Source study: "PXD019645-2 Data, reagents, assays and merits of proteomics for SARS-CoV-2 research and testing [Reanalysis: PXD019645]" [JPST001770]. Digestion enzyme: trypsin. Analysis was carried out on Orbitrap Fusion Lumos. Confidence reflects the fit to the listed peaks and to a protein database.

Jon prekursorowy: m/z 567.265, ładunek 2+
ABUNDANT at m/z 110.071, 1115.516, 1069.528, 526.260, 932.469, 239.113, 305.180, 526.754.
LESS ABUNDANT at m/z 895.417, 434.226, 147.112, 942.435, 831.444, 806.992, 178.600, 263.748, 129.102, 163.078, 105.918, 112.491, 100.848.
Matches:
1) HTNSM[Oxidation]LEGTK (prob. 90%)
PTMs: oxidation on M5 | Matched intensity: 45% | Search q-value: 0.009 | Precursor neutral mass: 1132.515 Da
What each peak is:
Imm-H 110.07
y1-H2O 129.10
y1 147.11
b2 239.11
y3 305.18
y4 434.23
y8 895.42
y9-CH4SO 932.47